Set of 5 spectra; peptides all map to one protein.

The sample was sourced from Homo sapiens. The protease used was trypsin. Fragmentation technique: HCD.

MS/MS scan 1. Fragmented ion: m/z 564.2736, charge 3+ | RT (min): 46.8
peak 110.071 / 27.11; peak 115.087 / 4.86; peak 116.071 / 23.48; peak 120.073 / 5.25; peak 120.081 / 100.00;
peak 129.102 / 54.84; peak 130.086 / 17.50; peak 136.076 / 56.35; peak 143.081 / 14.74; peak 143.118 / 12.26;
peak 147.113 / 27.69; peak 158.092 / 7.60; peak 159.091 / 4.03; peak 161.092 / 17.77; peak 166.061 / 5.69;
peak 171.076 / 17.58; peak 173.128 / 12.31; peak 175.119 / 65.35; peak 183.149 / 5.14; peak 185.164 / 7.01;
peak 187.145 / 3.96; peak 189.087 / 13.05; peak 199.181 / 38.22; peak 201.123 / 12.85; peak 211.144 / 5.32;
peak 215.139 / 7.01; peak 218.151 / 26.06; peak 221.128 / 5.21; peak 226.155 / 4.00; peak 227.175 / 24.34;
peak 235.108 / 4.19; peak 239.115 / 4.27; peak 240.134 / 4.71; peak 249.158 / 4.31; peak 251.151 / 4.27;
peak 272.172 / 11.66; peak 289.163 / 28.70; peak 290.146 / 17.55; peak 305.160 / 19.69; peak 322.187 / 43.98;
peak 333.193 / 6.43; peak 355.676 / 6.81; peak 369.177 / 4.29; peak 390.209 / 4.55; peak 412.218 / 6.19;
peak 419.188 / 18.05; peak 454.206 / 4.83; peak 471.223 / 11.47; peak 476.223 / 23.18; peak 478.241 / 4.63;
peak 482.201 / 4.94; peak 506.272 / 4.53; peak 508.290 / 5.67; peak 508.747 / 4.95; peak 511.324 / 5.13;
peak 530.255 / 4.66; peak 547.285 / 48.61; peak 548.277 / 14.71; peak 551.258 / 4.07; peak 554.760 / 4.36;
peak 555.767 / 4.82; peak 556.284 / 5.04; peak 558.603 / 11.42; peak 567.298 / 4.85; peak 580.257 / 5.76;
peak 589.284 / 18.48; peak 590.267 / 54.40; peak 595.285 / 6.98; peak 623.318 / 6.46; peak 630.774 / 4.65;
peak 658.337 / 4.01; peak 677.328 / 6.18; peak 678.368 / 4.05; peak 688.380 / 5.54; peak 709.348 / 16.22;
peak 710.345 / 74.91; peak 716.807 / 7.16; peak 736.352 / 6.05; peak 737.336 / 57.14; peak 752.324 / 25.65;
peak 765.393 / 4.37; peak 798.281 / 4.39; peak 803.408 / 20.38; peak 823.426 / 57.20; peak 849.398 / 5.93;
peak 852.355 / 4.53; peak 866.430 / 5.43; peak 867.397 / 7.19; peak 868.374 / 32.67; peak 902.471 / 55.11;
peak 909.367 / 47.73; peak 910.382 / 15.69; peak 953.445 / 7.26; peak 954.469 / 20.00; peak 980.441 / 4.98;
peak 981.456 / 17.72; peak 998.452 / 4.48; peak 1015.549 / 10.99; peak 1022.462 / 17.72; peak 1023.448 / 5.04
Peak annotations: y1 175.119, y2 290.146, y3 419.188, y4 547.285, y5 710.345, y5++ 355.676, y6 823.426, y6++ 412.218, y7 954.469, b4 476.223, b5 590.267, b6 737.336, b7 868.374, b8 981.456, y1-NH3 158.092, y4-NH3 530.255, immonium F 120.081, immonium Y 136.076
Likeliest peptide: RGFN[Deamidated]NFMLYKEDR - 95%; or RGFNN[Deamidated]FMLYKEDR - 5%
Localization is not certain.

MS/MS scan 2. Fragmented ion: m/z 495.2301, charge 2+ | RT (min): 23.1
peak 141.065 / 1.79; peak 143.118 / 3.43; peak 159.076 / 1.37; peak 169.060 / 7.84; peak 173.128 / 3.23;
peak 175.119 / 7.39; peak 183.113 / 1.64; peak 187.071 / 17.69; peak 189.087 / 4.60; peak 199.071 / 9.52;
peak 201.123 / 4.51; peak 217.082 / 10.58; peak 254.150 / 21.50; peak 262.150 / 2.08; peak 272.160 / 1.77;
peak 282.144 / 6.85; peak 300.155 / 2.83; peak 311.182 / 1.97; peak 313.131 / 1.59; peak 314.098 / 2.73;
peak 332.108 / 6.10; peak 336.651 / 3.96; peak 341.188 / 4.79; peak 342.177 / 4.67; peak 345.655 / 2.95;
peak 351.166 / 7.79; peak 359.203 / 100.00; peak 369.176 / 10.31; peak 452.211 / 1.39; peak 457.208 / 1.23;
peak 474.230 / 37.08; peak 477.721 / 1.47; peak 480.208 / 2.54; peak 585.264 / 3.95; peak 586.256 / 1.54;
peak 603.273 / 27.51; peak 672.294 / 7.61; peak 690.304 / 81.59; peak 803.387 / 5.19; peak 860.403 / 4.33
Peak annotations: y1 175.119, y2 262.150, y3 359.203, y4 474.230, y5 603.273, y6 690.304, y6++ 345.655, y7 803.387, y8 860.403, b2 187.071, b3 300.155, y3-NH3 342.177, y4-NH3 457.208, y5-H2O 585.264, y6-H2O 672.294, y6-H2O++ 336.651, b2-H2O 169.060, b3-H2O 282.144, b4-H2O 369.176, a2 159.076, a3 272.160, int IS-CO 173.128, int IS-H2O 183.113, int SE-CO 189.087, int SE-H2O 199.071, int IS 201.123, int SE 217.082, int SED-H2O 314.098, int SED 332.108
Likeliest peptide: EGISEDPSR - 99%

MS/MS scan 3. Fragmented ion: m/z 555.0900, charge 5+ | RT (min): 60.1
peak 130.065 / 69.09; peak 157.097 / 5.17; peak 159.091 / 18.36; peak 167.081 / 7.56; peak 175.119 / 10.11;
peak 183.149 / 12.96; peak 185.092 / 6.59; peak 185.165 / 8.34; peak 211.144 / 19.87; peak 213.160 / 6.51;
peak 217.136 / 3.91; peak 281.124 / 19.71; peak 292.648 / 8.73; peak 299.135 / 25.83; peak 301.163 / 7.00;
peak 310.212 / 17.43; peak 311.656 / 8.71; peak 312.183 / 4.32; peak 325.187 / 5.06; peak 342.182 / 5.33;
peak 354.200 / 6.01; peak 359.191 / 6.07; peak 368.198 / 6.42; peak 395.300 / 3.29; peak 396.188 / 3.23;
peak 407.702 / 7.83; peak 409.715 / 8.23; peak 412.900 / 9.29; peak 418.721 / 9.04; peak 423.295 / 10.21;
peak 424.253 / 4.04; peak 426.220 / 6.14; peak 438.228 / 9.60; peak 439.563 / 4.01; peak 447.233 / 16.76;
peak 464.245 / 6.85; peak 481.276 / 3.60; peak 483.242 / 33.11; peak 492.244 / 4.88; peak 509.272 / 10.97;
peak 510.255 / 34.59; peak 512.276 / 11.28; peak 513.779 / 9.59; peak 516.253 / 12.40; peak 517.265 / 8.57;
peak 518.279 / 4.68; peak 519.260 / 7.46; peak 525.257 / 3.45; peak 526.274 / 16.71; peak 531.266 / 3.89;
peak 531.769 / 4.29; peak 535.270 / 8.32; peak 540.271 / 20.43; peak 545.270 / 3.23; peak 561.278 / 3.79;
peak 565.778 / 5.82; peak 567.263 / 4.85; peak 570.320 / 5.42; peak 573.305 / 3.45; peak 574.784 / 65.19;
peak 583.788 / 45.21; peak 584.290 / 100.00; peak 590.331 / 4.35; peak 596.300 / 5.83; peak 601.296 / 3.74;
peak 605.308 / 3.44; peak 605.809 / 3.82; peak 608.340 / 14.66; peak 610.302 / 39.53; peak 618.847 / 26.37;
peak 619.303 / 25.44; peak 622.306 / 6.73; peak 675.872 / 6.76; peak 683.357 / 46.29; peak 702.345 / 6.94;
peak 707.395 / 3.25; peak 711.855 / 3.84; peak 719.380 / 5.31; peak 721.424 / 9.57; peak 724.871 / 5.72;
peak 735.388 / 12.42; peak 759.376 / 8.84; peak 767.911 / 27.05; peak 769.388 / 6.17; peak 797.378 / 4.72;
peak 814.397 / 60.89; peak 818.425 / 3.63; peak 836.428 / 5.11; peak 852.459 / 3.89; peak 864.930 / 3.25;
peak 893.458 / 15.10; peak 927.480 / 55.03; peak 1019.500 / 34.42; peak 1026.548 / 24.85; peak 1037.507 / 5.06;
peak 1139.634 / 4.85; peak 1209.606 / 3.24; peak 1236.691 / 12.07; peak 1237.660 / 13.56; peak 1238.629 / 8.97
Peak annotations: y1 175.119, y3 426.220, y4 483.242, y5 584.290, y5++ 292.648, y6 683.357, y6++ 342.182, y7 814.397, y7++ 407.702, y8 927.480, y8++ 464.245, y9 1026.548, y9++ 513.779, y10 1139.634, y10++ 570.320, y11 1236.691, y11++ 618.847, y11+++ 412.900, y12++ 675.872, y13++ 719.380, y14++ 767.911, y14+++ 512.276, y24^5 526.274, b3 301.163, b5 535.270, b6 622.306, b6++ 311.656, b7 735.388, b7++ 368.198, b8++ 418.721, b9 893.458, b9++ 447.233, b10++ 540.271, b11++ 583.788, b12++ 619.303, y5-NH3 567.263, y7-NH3 797.378, b5-H2O 517.265, b7-H2O++ 359.191, b8-H2O 818.425, b8-H2O++ 409.715, b9-H2O++ 438.228, b10-H2O++ 531.266, b11-H2O++ 574.784, b12-H2O++ 610.302, b14-H2O++ 702.345, b17-NH3++ 864.930, a7 707.395, int PS-CO 157.097, int PS-H2O 167.081, int PL-CO 183.149, int PS 185.092, int LV-CO 185.165, int PL 211.144, int LV 213.160, int PSN-H2O 281.124, int PSN 299.135, int PLV 310.212, int NPL 325.187, int PSNP 396.188, int PLVI 423.295, int NPLV 424.253, int PSNPL 509.272, int PSNPLV 608.340, immonium W 159.091, b10-H2O++ isotope 531.769
Likeliest peptide: GSRPHSLTGWSAPSNPLVIMVTGNHR - 99%

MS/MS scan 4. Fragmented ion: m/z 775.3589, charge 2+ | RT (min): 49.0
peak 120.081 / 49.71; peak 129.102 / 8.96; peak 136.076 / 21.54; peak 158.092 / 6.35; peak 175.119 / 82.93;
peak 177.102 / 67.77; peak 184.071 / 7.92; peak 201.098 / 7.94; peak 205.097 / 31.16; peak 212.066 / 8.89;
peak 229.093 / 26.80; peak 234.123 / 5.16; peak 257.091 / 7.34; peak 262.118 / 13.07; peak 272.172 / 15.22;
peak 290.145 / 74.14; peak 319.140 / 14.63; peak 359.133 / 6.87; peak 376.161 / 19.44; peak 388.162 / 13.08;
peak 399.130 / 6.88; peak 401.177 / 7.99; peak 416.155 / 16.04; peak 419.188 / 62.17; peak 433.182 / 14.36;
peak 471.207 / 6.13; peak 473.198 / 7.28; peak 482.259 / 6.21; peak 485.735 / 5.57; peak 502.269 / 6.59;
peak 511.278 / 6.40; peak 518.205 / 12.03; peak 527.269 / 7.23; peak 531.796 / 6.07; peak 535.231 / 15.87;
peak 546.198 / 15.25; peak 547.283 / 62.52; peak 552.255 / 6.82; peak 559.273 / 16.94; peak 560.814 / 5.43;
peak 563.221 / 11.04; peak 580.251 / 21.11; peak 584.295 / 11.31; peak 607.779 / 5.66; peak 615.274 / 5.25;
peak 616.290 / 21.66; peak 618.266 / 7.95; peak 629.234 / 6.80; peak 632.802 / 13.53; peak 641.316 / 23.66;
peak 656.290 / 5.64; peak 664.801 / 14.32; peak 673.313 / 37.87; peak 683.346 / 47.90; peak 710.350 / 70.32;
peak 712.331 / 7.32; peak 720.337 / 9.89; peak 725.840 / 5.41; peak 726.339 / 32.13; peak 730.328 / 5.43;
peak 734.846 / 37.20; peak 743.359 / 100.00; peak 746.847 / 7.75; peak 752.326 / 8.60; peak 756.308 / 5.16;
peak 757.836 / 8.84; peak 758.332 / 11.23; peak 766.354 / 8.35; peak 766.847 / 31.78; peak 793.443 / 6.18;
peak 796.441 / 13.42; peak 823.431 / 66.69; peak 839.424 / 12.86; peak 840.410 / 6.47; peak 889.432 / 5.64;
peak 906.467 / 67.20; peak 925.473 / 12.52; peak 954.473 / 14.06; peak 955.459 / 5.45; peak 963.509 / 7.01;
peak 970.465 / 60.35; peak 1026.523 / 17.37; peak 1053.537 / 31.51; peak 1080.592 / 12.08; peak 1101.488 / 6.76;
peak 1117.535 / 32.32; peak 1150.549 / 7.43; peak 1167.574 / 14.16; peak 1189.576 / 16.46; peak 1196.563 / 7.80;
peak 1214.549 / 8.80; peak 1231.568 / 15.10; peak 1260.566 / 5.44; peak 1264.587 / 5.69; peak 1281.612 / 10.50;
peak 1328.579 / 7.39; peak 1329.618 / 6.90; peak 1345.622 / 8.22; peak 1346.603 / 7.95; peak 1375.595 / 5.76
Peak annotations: y1 175.119, y2 290.145, y3 419.188, y4 547.283, y5 710.350, y6 823.431, y7 970.465, y7++ 485.735, y8 1117.535, y8++ 559.273, y9 1231.568, y9++ 616.290, y10 1345.622, y10++ 673.313, y11++ 746.847, b2 205.097, b3 319.140, b4 433.182, b5 580.251, b10 1260.566, b11 1375.595, y1-NH3 158.092, y3-H2O 401.177, y7-CH4SO 906.467, y8-CH4SO 1053.537, y8-CH4SO++ 527.269, y9-CH4SO 1167.574, y9-NH3 1214.549, y9-CH4SO++ 584.295, y9-NH3++ 607.779, y10-CH4SO++ 641.316, y10-NH3++ 664.801, b4-NH3 416.155, b5-NH3 563.221, a2 177.102, a5 552.255, precursor-CH4SO++ 743.359, precursor-H2O++ 766.354, precursor-NH3++ 766.847, int NN-CO 201.098, int NN 229.093, int FN-CO 234.123, int FN 262.118, int FNN 376.161, immonium F 120.081, immonium Y 136.076
Likeliest peptide: GFNNFM[Oxidation]LYKEDR - 99%

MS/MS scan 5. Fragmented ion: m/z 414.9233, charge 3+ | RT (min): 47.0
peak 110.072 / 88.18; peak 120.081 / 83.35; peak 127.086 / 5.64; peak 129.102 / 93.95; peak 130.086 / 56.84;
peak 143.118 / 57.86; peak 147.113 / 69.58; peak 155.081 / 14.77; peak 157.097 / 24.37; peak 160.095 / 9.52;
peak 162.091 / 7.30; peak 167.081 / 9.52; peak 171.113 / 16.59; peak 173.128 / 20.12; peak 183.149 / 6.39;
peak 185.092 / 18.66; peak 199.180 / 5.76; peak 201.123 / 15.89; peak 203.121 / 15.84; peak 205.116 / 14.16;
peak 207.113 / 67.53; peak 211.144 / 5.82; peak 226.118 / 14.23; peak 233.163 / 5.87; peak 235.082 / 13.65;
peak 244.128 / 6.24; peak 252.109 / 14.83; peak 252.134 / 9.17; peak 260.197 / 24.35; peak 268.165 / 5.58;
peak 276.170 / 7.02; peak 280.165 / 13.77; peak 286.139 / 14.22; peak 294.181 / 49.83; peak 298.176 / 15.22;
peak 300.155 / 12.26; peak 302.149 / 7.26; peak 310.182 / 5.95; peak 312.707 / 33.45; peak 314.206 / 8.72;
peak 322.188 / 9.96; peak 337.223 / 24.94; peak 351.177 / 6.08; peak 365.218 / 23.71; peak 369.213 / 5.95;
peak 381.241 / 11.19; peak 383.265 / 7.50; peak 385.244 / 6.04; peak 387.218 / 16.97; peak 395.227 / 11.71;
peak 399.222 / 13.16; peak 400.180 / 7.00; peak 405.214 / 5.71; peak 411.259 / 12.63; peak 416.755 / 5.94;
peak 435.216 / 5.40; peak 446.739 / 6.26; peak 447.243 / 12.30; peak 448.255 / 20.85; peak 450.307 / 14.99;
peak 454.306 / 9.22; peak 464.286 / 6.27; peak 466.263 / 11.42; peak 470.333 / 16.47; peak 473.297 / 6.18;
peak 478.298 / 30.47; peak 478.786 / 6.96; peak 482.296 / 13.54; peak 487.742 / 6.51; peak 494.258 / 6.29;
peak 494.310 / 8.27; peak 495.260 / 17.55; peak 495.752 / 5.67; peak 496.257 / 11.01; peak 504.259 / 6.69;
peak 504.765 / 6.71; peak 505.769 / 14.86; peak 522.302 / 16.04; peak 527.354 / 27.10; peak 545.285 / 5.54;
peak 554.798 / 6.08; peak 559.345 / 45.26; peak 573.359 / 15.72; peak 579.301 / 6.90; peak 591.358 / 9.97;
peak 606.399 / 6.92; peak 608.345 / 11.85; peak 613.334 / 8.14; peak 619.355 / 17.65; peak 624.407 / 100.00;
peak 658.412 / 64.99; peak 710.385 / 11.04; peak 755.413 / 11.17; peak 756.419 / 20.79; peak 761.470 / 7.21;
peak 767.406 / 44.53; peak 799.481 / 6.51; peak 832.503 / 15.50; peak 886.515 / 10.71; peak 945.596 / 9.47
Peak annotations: y1 147.113, y2 260.197, y4 470.333, y5 527.354, y6 624.407, y6++ 312.707, y7 761.470, y7++ 381.241, y8 832.503, y8++ 416.755, y9 945.596, y9++ 473.297, y11++ 573.359, b2 185.092, b3 298.176, b4 411.259, b5 482.296, b6 619.355, b6++ 310.182, b8++ 387.218, y1-H2O 129.102, y1-NH3 130.086, b2-H2O 167.081, b3-H2O 280.165, b5-H2O 464.286, b8-H2O 755.413, a2 157.097, a4 383.265, a5 454.306, a6 591.358, int PGP 252.134, int GPL 268.165, int SLL 314.206, int LAH 322.188, int PGPL 365.218, int SLLA 385.244, immonium H 110.072
Likeliest peptide: PSLLAHPGPLLK - 99%

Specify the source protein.
Killer cell immunoglobulin-like receptor 3DL2 (KIR3DL2, P43630).

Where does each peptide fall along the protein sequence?
RGFNNFMLYKEDR (53-65), GFNNFMLYKEDR (54-65), GSRPHSLTGWSAPSNPLVIMVTGNHR (97-122), PSLLAHPGPLLK (124-135), EGISEDPSR (158-166).

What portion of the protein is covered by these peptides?
covered=60; length=455 residues; coverage=13%